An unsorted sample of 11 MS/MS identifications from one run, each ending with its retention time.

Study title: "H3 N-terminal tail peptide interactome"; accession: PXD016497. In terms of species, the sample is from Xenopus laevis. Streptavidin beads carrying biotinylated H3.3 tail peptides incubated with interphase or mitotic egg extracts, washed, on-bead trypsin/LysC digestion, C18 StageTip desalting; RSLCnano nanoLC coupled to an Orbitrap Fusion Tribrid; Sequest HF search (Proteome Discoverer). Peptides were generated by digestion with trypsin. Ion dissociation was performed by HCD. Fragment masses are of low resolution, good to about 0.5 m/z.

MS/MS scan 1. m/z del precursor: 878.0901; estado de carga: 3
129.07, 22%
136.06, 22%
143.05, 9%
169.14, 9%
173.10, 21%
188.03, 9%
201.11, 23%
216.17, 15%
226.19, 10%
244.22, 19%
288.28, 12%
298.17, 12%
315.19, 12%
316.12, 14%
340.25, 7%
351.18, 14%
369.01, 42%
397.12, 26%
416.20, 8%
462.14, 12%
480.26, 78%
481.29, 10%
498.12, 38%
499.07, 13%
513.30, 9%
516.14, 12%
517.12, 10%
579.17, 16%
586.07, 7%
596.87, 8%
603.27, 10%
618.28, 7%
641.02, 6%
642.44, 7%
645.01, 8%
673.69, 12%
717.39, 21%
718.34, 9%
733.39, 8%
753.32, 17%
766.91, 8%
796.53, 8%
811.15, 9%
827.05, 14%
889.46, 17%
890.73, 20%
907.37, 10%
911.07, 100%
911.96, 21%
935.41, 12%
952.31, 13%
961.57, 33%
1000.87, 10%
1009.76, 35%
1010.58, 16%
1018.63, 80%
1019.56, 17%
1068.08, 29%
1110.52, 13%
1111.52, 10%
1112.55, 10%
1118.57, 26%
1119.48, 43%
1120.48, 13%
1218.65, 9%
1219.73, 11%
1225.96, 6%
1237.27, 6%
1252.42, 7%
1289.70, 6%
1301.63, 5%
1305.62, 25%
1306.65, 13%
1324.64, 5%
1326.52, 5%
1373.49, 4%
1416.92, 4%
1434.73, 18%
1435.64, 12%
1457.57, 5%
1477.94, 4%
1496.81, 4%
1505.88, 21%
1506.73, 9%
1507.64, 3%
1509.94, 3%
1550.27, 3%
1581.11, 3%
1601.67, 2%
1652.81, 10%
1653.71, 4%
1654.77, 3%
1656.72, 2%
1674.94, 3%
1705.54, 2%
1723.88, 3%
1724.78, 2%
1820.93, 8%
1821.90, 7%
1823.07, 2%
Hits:
#1 [-17.0265]-QDAVTVNTPAFAESVTEGDVRWEK, probability 99%
Interpreted peaks: 462.14 y3 +WEK, 618.28 y4 +R, 717.39 y5 +V, 889.46 y7 +GD, 1119.48 y9 +TE, 1218.65 y10 +V, 1305.62 y11 +S, 1434.73 y12 +E, 753.32 y13^2 +A, 1652.81 y14 +F, 827.05 y14^2, 1723.88 y15 +A, 1820.93 y16 +P, 911.07 y16^2, 961.57 y17^2 +T, 1068.08 y19^2 +VN, 1118.57 y20^2 +T, 298.17 b3 +[-17.0265]-QDA, 397.12 b4 +V, 498.12 b5 +T, 129.07 y1-18, 480.26 b5-18, 579.17 b6-18, 1110.52 b11-17, 1018.63 y18^2 or y8, 481.29 b5-18 13C, 499.07 b5 13C, 718.34 y5 13C, 1111.52 b11-17 13C, 1120.48 y9 13C, 1306.65 y11 13C, 1435.64 y12 13C, 1653.71 y14 13C, 1724.78 y15 13C, 1821.90 y16 13C
RT: 85.9 min

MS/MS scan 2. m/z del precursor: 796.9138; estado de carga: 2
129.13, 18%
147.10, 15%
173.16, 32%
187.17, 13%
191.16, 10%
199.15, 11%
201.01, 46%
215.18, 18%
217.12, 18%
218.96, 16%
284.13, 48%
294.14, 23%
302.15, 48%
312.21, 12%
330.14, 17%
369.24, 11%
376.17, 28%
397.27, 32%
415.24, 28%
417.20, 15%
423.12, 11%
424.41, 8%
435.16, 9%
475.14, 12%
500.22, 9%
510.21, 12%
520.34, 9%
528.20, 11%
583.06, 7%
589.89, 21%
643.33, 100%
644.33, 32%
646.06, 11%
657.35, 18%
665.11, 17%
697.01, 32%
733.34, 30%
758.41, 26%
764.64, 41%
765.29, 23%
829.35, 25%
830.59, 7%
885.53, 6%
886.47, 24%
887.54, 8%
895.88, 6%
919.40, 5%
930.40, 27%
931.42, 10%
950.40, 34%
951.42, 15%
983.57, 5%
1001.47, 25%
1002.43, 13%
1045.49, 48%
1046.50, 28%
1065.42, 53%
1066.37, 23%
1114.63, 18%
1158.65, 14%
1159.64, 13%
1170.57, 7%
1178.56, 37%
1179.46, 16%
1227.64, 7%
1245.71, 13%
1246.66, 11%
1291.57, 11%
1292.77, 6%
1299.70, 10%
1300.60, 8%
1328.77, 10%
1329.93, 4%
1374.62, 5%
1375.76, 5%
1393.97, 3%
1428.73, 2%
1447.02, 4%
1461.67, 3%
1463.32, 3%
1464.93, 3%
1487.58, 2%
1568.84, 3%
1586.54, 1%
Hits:
#1 SLTLLDGENKVEM[+15.9949]K, probability 99%
Interpreted peaks: 147.10 y1 +K, 294.14 y2 +M[+15.9949], 423.12 y3 +E, 950.40 y8, 1065.42 y9 +D, 1178.56 y10 +L, 589.89 y10^2, 1291.57 y11 +L, 697.01 y12^2 +T, 201.01 b2 +SL, 302.15 b3 +T, 415.24 b4 +L, 528.20 b5 +L, 643.33 b6 +D, 829.35 b8 +GE, 1170.57 b11 +NKV, 1299.70 b12 +E, 129.13 y1-18, 1374.62 y12-18, 1375.76 y12-17, 284.13 b3-18, 397.27 b4-18, 510.21 b5-18, 1428.73 b13-18, 173.16 a2, 500.22 a5, 644.33 b6 13C, 951.42 y8 13C, 1066.37 y9 13C, 1179.46 y10 13C, 1300.60 b12 13C
RT: 35.4 min

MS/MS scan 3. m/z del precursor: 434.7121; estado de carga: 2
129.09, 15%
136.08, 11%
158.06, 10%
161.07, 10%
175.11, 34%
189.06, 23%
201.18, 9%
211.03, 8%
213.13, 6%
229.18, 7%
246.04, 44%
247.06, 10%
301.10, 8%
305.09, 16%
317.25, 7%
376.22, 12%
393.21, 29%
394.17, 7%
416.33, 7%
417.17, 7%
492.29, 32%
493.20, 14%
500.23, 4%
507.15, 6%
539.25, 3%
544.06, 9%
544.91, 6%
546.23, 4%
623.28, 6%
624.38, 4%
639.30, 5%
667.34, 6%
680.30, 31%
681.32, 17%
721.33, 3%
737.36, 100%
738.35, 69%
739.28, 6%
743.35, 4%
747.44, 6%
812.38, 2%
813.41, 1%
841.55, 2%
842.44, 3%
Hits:
#1 MGGMVAFR, probability 99%
Interpreted peaks: 175.11 y1 +R, 393.21 y3 +AF, 492.29 y4 +V, 623.28 y5 +M, 680.30 y6 +G, 737.36 y7 +G, 189.06 b2 +MG, 246.04 b3 +G, 158.06 y1-17, 305.09 y2-17, 376.22 y3-17, 161.07 a2, 394.17 y3 13C, 493.20 y4 13C, 681.32 y6 13C
RT: 33.4 min

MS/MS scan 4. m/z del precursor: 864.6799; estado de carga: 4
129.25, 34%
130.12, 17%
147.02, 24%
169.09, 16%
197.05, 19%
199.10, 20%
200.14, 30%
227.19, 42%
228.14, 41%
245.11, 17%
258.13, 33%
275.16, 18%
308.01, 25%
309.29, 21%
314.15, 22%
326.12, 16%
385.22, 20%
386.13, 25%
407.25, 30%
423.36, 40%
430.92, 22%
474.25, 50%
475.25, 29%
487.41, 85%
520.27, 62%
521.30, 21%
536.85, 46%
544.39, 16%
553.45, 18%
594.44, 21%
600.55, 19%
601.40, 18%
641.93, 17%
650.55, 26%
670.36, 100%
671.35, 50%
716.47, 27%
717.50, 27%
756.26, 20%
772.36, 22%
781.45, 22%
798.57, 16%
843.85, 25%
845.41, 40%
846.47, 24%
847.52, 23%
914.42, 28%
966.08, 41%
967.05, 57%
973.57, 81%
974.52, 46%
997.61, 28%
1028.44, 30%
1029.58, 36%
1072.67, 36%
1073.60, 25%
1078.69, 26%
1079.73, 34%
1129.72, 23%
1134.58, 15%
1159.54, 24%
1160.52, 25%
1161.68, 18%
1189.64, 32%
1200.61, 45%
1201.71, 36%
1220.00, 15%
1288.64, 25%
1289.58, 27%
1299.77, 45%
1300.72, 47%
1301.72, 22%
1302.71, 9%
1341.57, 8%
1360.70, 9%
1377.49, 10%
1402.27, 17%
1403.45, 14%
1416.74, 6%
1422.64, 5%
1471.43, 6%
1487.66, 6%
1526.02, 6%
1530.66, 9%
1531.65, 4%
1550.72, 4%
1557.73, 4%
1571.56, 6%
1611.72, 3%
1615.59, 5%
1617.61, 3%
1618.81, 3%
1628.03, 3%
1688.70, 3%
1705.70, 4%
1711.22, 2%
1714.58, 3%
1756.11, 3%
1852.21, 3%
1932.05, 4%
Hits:
#1 VAHVLPVEQVQVPEPESSELEMDDQPVAQQK, probability 99%
Interpreted peaks: 147.02 y1 +K, 275.16 y2 +Q, 474.25 y4 +AQ, 670.36 y6 +PV, 798.57 y7 +Q, 1028.44 y9 +DD, 1159.54 y10 +M, 1288.64 y11 +E, 1530.66 y13 +EL, 1617.61 y14 +S, 966.08 y17^2 +PES, 308.01 b3 +VAH, 407.25 b4 +V, 520.27 b5 +L, 309.29 b6^2 +P, 716.47 b7 +V, 845.41 b8 +E, 423.36 b8^2, 973.57 b9 +Q, 487.41 b9^2, 1072.67 b10 +V, 536.85 b10^2, 1200.61 b11 +Q, 1299.77 b12 +V, 650.55 b12^2, 258.13 y2-17, 385.22 y3-18, 386.13 y3-17, 781.45 y7-17, 843.85 y15-18^2, 521.30 b5 13C, 671.35 y6 13C, 846.47 b8 13C, 974.52 b9 13C, 1073.60 b10 13C, 1201.71 b11 13C, 1531.65 y13 13C, 1618.81 y14 13C
RT: 71.5 min

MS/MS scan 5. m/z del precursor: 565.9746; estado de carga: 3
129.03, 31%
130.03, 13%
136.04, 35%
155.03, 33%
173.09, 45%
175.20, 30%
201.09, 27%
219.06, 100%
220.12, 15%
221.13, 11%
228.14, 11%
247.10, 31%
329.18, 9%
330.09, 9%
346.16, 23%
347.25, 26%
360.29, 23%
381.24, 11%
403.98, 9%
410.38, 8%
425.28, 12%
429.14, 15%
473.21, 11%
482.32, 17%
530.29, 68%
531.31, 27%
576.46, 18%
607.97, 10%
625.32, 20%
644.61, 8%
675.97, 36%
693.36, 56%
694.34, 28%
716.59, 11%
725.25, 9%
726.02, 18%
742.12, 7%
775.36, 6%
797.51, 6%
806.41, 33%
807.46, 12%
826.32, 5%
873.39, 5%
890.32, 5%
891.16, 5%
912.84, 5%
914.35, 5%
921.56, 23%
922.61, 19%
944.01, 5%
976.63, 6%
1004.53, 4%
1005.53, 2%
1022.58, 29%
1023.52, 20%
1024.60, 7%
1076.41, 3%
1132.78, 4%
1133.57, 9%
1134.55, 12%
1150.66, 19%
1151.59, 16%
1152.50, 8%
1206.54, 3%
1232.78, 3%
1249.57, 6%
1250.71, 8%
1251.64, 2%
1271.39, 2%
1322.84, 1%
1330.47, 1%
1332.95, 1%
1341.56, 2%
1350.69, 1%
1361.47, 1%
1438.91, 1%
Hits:
#1 M[+15.9949]VVTVQTDLYGIGKR, probability 99%
Interpreted peaks: 175.20 y1 +R, 360.29 y3 +GK, 473.21 y4 +I, 530.29 y5 +G, 693.36 y6 +Y, 347.25 y6^2, 806.41 y7 +L, 403.98 y7^2, 921.56 y8 +D, 1022.58 y9 +T, 1150.66 y10 +Q, 1249.57 y11 +V, 625.32 y11^2, 1350.69 y12 +T, 675.97 y12^2, 725.25 y13^2 +V, 247.10 b2 +M[+15.9949]V, 346.16 b3 +V, 775.36 b7, 890.32 b8 +D, 1004.53 y9-18, 1133.57 y10-17, 716.59 y13-18^2, 429.14 b4-18, 873.39 b8-17, 1206.54 b11-17, 219.06 a2, 136.04 imm Y, 531.31 y5 13C, 694.34 y6 13C, 807.46 y7 13C, 1023.52 y9 13C, 1151.59 y10 13C
RT: 45.6 min

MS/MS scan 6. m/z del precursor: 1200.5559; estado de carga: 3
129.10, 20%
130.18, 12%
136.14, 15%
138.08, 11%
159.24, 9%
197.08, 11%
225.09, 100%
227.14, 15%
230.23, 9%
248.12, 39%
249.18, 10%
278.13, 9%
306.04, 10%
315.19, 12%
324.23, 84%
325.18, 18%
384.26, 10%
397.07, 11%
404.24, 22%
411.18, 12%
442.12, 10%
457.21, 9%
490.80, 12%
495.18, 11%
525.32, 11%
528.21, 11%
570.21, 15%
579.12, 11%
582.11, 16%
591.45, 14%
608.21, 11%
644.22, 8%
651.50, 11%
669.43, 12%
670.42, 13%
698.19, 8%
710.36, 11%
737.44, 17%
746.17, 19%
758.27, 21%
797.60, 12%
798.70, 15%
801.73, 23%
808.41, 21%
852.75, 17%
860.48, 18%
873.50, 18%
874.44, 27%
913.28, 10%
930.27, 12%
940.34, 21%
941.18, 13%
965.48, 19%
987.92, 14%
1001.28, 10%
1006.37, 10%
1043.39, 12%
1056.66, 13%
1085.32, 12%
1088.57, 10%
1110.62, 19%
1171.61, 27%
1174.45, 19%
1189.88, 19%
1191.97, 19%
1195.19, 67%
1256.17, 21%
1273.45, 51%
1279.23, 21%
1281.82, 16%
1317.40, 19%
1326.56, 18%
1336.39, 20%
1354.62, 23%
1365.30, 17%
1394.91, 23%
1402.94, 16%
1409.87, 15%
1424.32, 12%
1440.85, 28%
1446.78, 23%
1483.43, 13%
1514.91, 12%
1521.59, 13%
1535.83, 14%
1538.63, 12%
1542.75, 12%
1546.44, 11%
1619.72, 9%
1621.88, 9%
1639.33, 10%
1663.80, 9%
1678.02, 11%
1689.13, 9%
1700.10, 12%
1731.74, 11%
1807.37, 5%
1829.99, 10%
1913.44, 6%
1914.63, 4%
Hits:
#1 SHVSNGQYGITYSINVFLEHEWDDSMWGVTK, probability 99%
Interpreted peaks: 248.12 y2 +TK, 404.24 y4 +GV, 808.41 y7 +SMW, 1619.72 y13, 940.34 y15^2 +FL, 1279.23 y21^2, 225.09 b2 +SH, 324.23 b3 +V, 411.18 b4 +S, 525.32 b5 +N, 582.11 b6 +G, 710.36 b7 +Q, 873.50 b8 +Y, 930.27 b9 +G, 1043.39 b10 +I, 1621.88 b15, 1281.82 b22^2, 129.10 y1-18, 197.08 a2, 136.14 imm Y, 159.24 imm W
RT: 100.4 min

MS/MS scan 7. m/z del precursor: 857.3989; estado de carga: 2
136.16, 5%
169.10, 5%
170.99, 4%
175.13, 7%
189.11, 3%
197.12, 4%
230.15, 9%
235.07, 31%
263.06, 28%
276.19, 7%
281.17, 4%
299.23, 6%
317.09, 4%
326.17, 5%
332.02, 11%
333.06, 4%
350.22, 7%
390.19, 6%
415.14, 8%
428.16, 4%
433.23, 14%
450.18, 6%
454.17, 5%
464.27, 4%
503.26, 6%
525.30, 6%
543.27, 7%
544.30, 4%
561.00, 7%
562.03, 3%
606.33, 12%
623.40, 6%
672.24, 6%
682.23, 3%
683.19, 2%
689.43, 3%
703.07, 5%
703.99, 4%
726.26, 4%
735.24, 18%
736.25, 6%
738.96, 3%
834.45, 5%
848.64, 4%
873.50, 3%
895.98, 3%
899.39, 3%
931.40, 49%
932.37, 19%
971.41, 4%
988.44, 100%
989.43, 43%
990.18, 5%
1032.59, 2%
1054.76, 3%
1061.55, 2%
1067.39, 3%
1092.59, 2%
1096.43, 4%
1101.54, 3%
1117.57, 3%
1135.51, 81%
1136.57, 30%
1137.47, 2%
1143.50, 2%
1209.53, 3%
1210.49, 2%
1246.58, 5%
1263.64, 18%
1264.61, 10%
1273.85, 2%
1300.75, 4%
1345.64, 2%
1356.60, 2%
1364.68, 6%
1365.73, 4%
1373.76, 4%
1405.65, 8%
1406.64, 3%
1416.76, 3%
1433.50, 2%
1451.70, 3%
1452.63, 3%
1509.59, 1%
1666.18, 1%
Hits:
#1 DFSTQFGPVECLNTR, probability 99%
Interpreted peaks: 175.13 y1 +R, 276.19 y2 +T, 390.19 y3 +N, 503.26 y4 +L, 606.33 y5 +C, 735.24 y6 +E, 834.45 y7 +V, 931.40 y8 +P, 988.44 y9 +G, 1135.51 y10 +F, 1263.64 y11 +Q, 1364.68 y12 +T, 1451.70 y13 +S, 263.06 b2 +DF, 350.22 b3 +S, 726.26 b6 +TQF, 971.41 y9-17, 1117.57 y10-18, 1246.58 y11-17, 332.02 b3-18, 433.23 b4-18, 235.07 a2, 736.25 y6 13C, 932.37 y8 13C, 989.43 y9 13C, 1136.57 y10 13C, 1264.61 y11 13C, 1365.73 y12 13C, 1452.63 y13 13C
RT: 82.1 min

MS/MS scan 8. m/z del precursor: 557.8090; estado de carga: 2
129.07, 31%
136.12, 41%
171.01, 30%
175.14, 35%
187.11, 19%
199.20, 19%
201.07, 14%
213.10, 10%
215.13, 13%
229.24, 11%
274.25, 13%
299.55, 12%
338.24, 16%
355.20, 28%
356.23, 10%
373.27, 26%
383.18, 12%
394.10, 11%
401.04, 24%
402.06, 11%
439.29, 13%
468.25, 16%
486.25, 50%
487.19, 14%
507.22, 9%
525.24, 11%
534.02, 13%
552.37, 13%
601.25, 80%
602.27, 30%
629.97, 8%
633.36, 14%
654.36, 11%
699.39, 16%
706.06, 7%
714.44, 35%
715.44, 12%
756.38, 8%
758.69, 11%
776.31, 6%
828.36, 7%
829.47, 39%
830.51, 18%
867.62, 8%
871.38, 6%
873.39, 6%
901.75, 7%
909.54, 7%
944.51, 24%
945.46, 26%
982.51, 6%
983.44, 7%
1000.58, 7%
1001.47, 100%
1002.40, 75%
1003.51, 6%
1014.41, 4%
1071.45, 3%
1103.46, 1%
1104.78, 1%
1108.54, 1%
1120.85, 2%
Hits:
#1 LGDDIDLVVR, probability 99%
Interpreted peaks: 175.14 y1 +R, 274.25 y2 +V, 373.27 y3 +V, 486.25 y4 +L, 601.25 y5 +D, 714.44 y6 +I, 829.47 y7 +D, 944.51 y8 +D, 1001.47 y9 +G, 171.01 b2 +LG, 401.04 b4 +DD, 355.20 y3-18, 468.25 y4-18, 983.44 y9-18, 383.18 b4-18, 487.19 y4 13C, 602.27 y5 13C, 715.44 y6 13C, 830.51 y7 13C, 1002.40 y9 13C
RT: 59.1 min

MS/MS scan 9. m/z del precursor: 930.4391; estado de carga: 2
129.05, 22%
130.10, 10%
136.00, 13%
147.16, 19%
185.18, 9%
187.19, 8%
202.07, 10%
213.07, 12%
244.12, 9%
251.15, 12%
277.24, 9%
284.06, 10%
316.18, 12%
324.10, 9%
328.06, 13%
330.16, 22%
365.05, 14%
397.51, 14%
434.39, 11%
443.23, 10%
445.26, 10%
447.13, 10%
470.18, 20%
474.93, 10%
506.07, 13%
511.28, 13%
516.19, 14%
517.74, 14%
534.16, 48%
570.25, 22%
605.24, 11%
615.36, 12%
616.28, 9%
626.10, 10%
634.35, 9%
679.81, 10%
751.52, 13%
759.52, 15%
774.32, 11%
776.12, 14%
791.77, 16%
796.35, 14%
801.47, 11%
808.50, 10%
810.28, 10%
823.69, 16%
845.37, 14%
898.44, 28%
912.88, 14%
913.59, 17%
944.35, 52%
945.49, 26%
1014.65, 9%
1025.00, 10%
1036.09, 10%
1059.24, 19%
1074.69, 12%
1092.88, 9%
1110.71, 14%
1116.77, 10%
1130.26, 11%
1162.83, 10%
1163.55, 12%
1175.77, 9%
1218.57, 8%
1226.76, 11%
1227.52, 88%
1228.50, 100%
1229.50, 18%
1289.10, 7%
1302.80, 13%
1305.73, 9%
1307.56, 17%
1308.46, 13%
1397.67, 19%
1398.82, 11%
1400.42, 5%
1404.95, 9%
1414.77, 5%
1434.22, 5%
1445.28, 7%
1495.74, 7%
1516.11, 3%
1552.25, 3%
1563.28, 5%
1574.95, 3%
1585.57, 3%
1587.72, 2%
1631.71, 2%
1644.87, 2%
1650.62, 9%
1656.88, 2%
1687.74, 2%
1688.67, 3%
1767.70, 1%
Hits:
#1 SVEM[+15.9949]AVPADPANLDSEAK, probability 99%
Interpreted peaks: 147.16 y1 +K, 434.39 y4 +SEA, 776.12 y7 +NLD, 944.35 y9 +PA, 1059.24 y10 +D, 1130.26 y11 +A, 1227.52 y12 +P, 1397.67 y14 +AV, 187.19 b2 +SV, 316.18 b3 +E, 534.16 b5 +M[+15.9949]A, 801.47 b8 +VPA, 129.05 y1-18, 330.16 y3-17, 445.26 b4-18, 516.19 b5-18, 615.36 b6-18, 898.44 b9-18, 1495.74 b15-18, 506.07 a5, 605.24 a6 or y12-18^2, 945.49 y9 13C, 1398.82 y14 13C
RT: 56.1 min

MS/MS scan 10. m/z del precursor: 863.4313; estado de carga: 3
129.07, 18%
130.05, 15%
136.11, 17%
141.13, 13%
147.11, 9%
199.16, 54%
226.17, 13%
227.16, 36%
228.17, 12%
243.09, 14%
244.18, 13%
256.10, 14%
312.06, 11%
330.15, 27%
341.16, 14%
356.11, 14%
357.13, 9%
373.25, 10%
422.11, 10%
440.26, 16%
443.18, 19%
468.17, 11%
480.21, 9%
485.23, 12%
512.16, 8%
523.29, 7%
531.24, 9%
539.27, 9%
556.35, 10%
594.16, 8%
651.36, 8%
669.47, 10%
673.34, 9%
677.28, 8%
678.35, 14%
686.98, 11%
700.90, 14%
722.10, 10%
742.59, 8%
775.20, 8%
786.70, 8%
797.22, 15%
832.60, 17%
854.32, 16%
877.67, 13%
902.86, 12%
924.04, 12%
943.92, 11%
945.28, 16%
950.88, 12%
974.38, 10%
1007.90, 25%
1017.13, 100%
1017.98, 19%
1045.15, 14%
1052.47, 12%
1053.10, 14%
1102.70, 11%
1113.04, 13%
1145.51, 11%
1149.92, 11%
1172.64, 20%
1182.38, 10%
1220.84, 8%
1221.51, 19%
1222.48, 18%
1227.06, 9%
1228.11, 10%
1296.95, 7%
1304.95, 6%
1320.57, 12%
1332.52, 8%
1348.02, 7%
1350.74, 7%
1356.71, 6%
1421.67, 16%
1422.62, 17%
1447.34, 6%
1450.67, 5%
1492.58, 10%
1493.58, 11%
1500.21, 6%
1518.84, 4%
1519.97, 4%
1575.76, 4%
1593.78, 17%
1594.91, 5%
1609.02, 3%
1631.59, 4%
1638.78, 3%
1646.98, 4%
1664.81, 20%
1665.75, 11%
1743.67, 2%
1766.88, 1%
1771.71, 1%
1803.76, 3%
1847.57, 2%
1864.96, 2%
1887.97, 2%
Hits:
#1 IIEEAPASIATATVFEHMEQCAVK, probability 99%
Interpreted peaks: 147.11 y1 +K, 677.28 y6, 945.28 y8 +HM, 1221.51 y10 +FE, 1320.57 y11 +V, 1421.67 y12 +T, 1492.58 y13 +A, 1593.78 y14 +T, 1664.81 y15 +A, 1864.96 y17 +SI, 1017.13 y19^2 +PA, 678.35 y19^3, 1052.47 y20^2 +A, 227.16 b2 +II, 356.11 b3 +E, 485.23 b4 +E, 556.35 b5 +A, 129.07 y1-18, 531.24 y5-17, 1575.76 y14-18, 924.04 y17-18^2, 199.16 a2, 1222.48 y10 13C, 1422.62 y12 13C, 1594.91 y14 13C, 1665.75 y15 13C
RT: 86.8 min

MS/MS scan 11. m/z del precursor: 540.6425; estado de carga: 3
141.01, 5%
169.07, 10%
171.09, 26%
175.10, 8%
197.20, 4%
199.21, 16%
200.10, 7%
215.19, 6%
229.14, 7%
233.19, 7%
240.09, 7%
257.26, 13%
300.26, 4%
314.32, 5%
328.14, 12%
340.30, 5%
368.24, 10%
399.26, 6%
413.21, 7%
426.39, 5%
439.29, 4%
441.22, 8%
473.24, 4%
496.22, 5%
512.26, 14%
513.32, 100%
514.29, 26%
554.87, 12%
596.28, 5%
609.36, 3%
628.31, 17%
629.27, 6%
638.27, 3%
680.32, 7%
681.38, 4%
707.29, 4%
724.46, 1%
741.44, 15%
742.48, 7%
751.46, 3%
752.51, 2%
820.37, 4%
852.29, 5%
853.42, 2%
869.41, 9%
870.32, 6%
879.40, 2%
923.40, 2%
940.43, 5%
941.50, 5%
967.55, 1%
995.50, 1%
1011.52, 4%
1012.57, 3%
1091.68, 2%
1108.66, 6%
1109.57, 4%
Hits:
#1 VVEIAPAAQLDPQLR, probability 99%
Interpreted peaks: 175.10 y1 +R, 513.32 y4 +PQL, 257.26 y4^2, 628.31 y5 +D, 741.44 y6 +L, 869.41 y7 +Q, 940.43 y8 +A, 1011.52 y9 +A, 1108.66 y10 +P, 554.87 y10^2, 199.21 b2 +VV, 328.14 b3 +E, 441.22 b4 +I, 512.26 b5 +A, 609.36 b6 +P, 680.32 b7 +A, 751.46 b8 +A, 879.40 b9 +Q, 399.26 y3-17, 496.22 y4-17, 171.09 a2, 413.21 a4, 514.29 y4 13C, 629.27 y5 13C, 742.48 y6 13C, 752.51 b8 13C, 870.32 y7 13C, 1012.57 y9 13C, 1109.57 y10 13C
RT: 65.6 min